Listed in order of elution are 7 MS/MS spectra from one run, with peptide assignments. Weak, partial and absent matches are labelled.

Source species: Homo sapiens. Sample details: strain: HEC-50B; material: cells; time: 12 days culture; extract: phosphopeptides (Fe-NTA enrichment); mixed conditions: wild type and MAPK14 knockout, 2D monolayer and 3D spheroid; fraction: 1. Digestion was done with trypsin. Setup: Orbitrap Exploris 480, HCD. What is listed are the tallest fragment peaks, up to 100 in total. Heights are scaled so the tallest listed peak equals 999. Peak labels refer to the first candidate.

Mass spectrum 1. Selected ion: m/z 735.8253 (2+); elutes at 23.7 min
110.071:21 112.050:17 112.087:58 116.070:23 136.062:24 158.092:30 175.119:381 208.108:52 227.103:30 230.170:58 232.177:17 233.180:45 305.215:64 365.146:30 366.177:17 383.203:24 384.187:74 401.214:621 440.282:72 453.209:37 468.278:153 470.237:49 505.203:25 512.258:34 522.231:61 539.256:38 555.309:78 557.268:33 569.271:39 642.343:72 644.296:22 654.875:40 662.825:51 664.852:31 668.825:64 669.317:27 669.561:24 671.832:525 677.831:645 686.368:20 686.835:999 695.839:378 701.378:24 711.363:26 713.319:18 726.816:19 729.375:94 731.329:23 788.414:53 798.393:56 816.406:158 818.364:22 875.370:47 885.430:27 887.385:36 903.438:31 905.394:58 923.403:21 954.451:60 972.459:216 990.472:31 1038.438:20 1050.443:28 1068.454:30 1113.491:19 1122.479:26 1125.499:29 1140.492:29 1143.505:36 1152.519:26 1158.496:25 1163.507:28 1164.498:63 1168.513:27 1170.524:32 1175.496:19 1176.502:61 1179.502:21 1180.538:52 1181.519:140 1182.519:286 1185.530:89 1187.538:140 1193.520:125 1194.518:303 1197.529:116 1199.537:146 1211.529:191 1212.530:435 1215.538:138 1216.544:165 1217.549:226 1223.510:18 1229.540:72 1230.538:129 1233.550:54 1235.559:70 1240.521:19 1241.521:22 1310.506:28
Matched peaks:
imm(R-NH3)	112.09
y1-NH3	158.09
y1	175.12
whole tag	305.22
y3-H2O	383.20
y3-NH3	384.19
y3	401.21
a1	440.28
b1	468.28
y4-H3PO4	470.24
b2	555.31
y5-H3PO4	557.27
b3	642.34
y6-H3PO4	644.30
parent-H3PO4^2	686.84
a4	701.38
b4-H2O	711.36
parent-H2O^2	726.82
b4	729.38
y7-H3PO4	731.33
a5	788.41
b5-H2O	798.39
b5	816.41
y8-H3PO4	818.36
b6-H2O	885.43
b6	903.44
y9-H3PO4	905.39
b7-H3PO4	972.46
Proposed peptides:
  (tmtpro)-YSSSSSS(ph)PER | firm, 99%
Calculated monoisotopic mass: 1469.6360 Da | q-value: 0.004 | Measured neutral mass: 1469.636 Da | Residues the ladder does not order: P8-E9

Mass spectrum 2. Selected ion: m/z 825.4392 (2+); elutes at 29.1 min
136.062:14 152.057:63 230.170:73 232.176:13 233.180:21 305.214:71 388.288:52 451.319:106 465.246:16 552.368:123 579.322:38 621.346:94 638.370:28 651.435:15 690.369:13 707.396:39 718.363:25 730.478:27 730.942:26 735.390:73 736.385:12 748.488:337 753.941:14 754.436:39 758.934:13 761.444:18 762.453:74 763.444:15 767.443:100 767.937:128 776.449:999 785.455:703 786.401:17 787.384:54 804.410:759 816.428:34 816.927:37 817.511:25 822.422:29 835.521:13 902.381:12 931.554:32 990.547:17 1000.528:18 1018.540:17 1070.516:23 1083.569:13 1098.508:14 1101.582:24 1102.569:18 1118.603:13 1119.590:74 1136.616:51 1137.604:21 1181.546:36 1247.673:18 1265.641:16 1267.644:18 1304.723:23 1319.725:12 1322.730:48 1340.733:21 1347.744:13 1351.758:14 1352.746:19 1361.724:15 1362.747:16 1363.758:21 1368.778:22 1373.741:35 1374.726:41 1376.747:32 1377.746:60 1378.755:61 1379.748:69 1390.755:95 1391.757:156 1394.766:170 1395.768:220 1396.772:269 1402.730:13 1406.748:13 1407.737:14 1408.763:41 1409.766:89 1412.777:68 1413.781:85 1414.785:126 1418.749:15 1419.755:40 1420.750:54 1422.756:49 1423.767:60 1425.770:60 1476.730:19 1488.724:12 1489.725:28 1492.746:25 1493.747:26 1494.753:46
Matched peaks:
whole tag	305.21
y1	451.32
b1	465.25
y2	552.37
b2	621.35
y3	651.44
a3	707.40
b3-NH3	718.36
y4-H2O	730.48
b3	735.39
y4	748.49
parent-H3PO4^2	776.45
b4-H3PO4	804.41
parent-H2O^2	816.43
parent-NH3^2	816.93
y5-H3PO4	817.51
b4	902.38
y6-H3PO4	931.55
b6-H3PO4	1000.53
a6	1070.52
b6	1098.51
b7-H3PO4	1101.58
b7-H2O	1181.55
Proposed peptides:
  (tmtpro)-C(cam)RNS(ph)PVTK(tmtpro) | firm, 99%
Calculated monoisotopic mass: 1648.8617 Da | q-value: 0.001 | Measured neutral mass: 1648.864 Da | Residues the ladder does not order: none

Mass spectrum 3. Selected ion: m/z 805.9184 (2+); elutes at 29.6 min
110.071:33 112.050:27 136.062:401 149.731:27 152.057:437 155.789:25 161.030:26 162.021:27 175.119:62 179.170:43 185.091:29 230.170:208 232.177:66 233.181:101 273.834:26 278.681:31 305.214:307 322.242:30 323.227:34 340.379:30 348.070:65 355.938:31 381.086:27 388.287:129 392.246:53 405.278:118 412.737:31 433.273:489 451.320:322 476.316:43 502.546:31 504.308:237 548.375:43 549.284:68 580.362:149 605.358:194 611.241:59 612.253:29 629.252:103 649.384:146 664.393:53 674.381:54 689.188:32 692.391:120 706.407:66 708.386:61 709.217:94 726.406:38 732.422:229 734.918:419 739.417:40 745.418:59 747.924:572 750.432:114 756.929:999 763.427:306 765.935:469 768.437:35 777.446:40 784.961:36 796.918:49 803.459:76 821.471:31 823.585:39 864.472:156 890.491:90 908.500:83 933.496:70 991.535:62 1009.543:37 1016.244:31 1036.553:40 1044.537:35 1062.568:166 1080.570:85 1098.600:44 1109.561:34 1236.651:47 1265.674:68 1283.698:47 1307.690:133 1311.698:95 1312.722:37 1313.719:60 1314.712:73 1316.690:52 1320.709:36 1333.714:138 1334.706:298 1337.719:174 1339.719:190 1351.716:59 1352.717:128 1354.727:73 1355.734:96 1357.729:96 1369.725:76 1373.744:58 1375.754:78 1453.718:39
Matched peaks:
whole tag	305.21
a1	405.28
b1	433.27
y1	451.32
a2	476.32
b2	504.31
y2	580.36
b3	605.36
y3-H3PO4	649.38
a4	664.39
b4-H2O	674.38
b4	692.39
b5-H2O	745.42
y4-H3PO4	750.43
parent-H3PO4^2	756.93
b5	763.43
parent-H2O^2	796.92
y5-H3PO4	821.47
b6	864.47
y6-H3PO4	908.50
b7-H3PO4	933.50
y7-H3PO4	1009.54
Proposed peptides:
  (tmtpro)-QATSATS(ph)EK(tmtpro) | firm, 99%
Calculated monoisotopic mass: 1609.8210 Da | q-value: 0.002 | Measured neutral mass: 1609.822 Da | Residues the ladder does not order: none

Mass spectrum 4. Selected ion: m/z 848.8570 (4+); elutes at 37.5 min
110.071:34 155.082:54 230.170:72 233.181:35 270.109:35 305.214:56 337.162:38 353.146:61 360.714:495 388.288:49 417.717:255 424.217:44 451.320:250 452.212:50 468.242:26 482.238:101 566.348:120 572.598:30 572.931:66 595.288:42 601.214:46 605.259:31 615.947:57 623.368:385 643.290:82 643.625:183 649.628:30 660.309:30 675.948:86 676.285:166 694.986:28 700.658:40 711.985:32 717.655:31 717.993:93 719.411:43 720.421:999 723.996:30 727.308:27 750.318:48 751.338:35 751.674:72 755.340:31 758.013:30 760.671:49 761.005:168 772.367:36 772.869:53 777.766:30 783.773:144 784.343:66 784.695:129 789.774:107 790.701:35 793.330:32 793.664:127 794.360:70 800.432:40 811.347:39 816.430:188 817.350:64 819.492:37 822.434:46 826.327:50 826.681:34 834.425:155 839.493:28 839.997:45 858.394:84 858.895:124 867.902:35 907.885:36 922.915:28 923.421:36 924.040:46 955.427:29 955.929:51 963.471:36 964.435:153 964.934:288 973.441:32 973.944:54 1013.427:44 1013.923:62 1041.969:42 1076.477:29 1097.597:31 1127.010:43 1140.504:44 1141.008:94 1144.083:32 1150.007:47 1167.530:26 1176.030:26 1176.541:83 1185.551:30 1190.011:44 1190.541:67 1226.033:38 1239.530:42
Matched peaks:
internal-PG	155.08
internal-PGD	270.11
whole tag	305.21
y4^2	360.71
b4^2	417.72
y1	451.32
b5^2	482.24
y2	566.35
b7^2	595.29
b12^3	605.26
y3	623.37
y4	720.42
b10-H3PO4^2	772.37
b10-H3PO4^2 M+1	772.87
y5	819.49
b4	834.43
b12-H3PO4^2	858.39
b12-H3PO4^2 M+1	858.90
b13-H3PO4^2	922.92
b13-H3PO4^2 M+1	923.42
b5	963.47
b14-H3PO4^2	1013.43
b14-H3PO4^2 M+1	1013.92
Proposed peptides:
  (tmtpro)-REEDEPEERS(ph)GDET(ph)PGS(ph)EVPGDK(tmtpro) | good, 95%
Calculated monoisotopic mass: 3391.4028 Da | Measured neutral mass: 3391.399 Da | Residues the ladder does not order: R1-D4, P6-E7, E8-D12, E13-E18

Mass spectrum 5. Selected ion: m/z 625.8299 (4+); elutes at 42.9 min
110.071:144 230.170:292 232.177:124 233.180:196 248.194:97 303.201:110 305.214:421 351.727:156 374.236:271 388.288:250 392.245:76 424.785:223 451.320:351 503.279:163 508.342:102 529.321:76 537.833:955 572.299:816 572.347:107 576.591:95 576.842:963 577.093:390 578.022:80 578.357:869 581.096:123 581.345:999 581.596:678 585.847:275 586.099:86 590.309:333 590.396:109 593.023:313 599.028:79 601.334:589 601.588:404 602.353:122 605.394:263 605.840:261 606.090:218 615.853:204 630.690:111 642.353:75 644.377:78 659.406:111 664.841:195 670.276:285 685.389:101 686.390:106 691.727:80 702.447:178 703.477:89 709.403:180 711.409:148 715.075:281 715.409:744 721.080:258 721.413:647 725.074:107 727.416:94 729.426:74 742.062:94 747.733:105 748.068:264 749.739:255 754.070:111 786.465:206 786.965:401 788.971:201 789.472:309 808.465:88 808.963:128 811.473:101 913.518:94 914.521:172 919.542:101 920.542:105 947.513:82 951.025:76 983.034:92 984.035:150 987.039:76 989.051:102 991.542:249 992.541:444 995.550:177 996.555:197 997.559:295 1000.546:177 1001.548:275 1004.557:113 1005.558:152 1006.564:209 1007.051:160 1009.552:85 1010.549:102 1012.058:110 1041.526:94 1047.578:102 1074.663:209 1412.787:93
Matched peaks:
y3^2	303.20
whole tag	305.21
y4^2	351.73
b1	392.25
y1	451.32
y2	508.34
y3	605.39
b10-H3PO4^2	664.84
y4	702.45
y14^2	913.52
Proposed peptides:
  (tmtpro)-SS(ph)DSDLSPPRRSQPPGK(tmtpro) with an M+1 precursor | tentative, 45%
  (tmtpro)-SSDS(ph)DLSPPRRSQPPGK(tmtpro) with an M+1 precursor | speculative, 15%
  (tmtpro)-S(ph)SDSDLSPPRRSQPPGK(tmtpro) with an M+1 precursor | speculative, 10%
These differ only in where the modification sits.
Measured neutral mass: 2499.290 Da (M+1 peak)

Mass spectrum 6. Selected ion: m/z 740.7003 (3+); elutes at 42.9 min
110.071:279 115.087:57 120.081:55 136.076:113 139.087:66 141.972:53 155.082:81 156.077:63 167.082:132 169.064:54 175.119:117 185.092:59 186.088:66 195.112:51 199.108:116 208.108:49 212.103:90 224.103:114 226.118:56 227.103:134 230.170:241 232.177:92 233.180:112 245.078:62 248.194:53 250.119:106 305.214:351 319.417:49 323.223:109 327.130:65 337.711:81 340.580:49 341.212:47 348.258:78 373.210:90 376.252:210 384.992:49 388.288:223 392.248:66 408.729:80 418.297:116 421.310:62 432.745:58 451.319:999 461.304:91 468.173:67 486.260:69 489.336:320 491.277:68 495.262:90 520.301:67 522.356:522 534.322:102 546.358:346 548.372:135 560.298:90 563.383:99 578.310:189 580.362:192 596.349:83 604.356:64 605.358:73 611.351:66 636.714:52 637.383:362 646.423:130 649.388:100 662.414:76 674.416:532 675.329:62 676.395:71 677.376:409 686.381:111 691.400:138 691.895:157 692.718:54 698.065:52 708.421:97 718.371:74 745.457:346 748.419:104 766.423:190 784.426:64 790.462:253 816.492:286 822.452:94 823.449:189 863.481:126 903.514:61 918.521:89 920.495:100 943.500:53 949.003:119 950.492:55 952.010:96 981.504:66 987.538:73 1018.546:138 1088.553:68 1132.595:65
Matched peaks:
whole tag	305.21
a1	348.26
b1	376.25
y1	451.32
b2	489.34
y7-H3PO4^2	495.26
y2	522.36
b3	546.36
y3	637.38
a4	646.42
b4	674.42
b5	745.46
y4-H2O	748.42
y4	766.42
b6	816.49
y5	863.48
b7	903.51
y6	920.50
b8	1018.55
b9	1132.60
Proposed peptides:
  (tmtpro)-ALGQAASDNS(ph)GPEDAK(tmtpro) with an M+1 precursor | firm, 98%
Calculated monoisotopic mass: 2218.0764 Da | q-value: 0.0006 | Measured neutral mass: 2219.079 Da (M+1 peak) | Residues the ladder does not order: none

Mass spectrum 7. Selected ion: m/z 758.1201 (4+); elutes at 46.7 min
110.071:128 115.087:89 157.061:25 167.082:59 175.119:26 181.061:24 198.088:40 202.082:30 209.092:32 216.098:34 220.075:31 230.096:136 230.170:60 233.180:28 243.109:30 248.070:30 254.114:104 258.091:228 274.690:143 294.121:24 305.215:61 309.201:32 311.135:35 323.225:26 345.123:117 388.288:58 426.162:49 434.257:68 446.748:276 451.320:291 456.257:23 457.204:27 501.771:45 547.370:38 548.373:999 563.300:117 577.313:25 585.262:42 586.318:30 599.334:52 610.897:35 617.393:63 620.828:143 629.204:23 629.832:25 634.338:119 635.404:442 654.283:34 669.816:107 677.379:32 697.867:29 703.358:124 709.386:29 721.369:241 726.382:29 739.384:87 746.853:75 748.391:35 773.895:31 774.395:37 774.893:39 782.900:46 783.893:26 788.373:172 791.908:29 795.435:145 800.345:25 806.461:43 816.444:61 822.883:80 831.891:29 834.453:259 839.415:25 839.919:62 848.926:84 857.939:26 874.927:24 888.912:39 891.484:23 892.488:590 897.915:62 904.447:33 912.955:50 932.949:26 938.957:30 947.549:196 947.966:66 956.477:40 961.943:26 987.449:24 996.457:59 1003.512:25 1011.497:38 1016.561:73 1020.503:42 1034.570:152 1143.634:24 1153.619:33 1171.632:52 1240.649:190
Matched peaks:
imm(H)	110.07
internal-QS-H2O	198.09
internal-SN	202.08
internal-QS	216.10
internal-C(cam)S-CO	220.08
internal-PC(cam)-CO	230.10
internal-NQ	243.11
internal-C(cam)S	248.07
internal-PC(cam)	258.09
y2^2	274.69
whole tag	305.22
y3-H2O^2	309.20
internal-PC(cam)S	345.12
b1	434.26
y5^2	446.75
y1	451.32
internal-PGTSN	457.20
y6-H2O^2	501.77
y2	548.37
b2	563.30
b8-H2O^2	577.31
internal-PGTSNQ	585.26
b8^2	586.32
y3-H2O	617.39
b9-H3PO4^2	620.83
b3	634.34
y3	635.40
b9^2	669.82
b11-H3PO4^2	697.87
b4-H2O	703.36
b4	721.37
b11^2	746.85
b12-H3PO4^2	748.39
b12-H2O^2	788.37
b13-H3PO4^2	791.91
y4	795.44
a5	806.46
b5-H2O	816.44
b13-H2O^2	831.89
b5	834.45
b14-H3PO4^2	848.93
b14-H2O^2	888.91
y5	892.49
b14^2	897.92
b15-H3PO4^2	912.96
b16-H3PO4^2	956.48
b15^2	961.94
b16-H2O^2	996.46
y6-NH3	1003.51
b7-H2O	1016.56
b17-H3PO4^2	1020.50
b7	1034.57
a8	1143.63
b8-H2O	1153.62
b8	1171.63
b9-H3PO4	1240.65
Proposed peptides:
  (tmtpro)-EEASLLSHS(ph)PGTSNQSQPC(cam)SPK(tmtpro) | firm, 99%
Calculated monoisotopic mass: 3028.4458 Da | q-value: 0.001 | Measured neutral mass: 3028.451 Da | Residues the ladder does not order: L6-S7, P10-G11, T12-N14, S16-Q17